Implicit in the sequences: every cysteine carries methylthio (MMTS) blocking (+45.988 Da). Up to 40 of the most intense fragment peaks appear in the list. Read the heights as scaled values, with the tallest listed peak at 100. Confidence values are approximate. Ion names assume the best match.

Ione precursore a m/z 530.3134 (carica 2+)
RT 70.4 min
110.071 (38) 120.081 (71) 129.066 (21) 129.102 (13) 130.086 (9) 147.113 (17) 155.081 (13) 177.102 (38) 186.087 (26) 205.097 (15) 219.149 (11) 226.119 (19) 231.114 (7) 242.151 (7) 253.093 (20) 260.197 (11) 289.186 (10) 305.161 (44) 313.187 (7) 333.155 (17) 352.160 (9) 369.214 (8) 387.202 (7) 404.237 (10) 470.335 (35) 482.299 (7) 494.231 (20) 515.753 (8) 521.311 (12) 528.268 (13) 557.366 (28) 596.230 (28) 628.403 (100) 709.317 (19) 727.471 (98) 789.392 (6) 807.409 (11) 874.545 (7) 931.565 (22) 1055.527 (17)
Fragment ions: imm(F) at 120.081; b2 at 129.066; y1-H2O at 129.102; y1-NH3 at 130.086; y1 at 147.113; internal GF-CO at 177.102; b3 at 186.087; internal GF at 205.097; y2 at 260.197; a4 at 305.161; b4 at 333.155; internal ASPL at 369.214; y4 at 470.335; precursor-H2O^2 at 521.311; y5 at 557.366; y6 at 628.403; y7 at 727.471; y8 at 874.545; y9 at 931.565
Putative peptide: GAGFVASPLLK - very high
PTMs: none | Mass error: -0.2 ppm | Intensity explained: 67% | Cleavages seen: 8 of 10 | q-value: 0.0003

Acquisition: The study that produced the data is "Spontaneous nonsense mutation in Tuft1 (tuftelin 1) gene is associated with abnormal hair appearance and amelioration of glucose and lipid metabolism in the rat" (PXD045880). The origin of the sample is Rattus norvegicus. Sample conditions: strain: BXH6 recombinant inbred; material: liver; genotype: wild type. Cleavage enzyme: trypsin. MS2 spectra: HCD, acquired on Orbitrap Exploris 480.